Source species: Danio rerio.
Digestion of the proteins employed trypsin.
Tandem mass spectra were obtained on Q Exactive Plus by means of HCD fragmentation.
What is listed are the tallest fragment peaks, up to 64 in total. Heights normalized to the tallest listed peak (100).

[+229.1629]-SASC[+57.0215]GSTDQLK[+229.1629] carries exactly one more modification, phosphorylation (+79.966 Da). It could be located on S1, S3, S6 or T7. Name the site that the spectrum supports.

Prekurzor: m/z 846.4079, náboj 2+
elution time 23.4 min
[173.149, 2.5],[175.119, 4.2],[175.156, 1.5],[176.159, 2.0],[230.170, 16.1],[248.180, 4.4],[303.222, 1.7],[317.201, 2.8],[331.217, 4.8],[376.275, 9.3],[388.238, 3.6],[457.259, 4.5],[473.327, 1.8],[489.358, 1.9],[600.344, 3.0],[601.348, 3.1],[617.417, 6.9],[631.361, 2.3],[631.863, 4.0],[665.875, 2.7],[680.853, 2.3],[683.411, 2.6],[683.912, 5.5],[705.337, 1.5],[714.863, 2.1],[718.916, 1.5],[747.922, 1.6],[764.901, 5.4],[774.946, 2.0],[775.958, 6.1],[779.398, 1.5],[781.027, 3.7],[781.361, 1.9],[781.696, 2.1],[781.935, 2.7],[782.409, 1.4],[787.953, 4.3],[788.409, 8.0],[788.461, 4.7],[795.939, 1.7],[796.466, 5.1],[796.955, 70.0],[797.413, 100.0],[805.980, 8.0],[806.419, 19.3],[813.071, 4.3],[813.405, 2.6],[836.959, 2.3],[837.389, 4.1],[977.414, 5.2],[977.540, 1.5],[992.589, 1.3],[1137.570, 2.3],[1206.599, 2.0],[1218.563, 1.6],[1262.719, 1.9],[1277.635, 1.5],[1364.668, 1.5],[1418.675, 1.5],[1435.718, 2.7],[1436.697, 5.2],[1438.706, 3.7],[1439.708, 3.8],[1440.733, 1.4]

b1 at 317.201 and b2 at 388.238 can be matched with the modification on S3, but not with it on S1. y7 at 977.540 and y8 at 1137.570 can be explained by S3 but not by S6. Localization to S3 is in line with y7 at 977.540 and y8 at 1137.570; localization to T7 is not. Assigned site S3: [+229.1629]-SAS[+79.9663]C[+57.0215]GSTDQLK[+229.1629].

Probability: 99%
Peak labels: 376.275 is y1, 489.358 is y2, 617.417 is y3, 977.540 is y7, 1137.570 is y8, 317.201 is b1, 388.238 is b2, 1206.599 is y9-H3PO4, 1277.635 is y10-H3PO4, 457.259 is b3-H3PO4, 977.414 is b8-H3PO4, 1218.563 is b10-H3PO4, 797.413 is p-H3PO4(2+), 230.170 is intact tag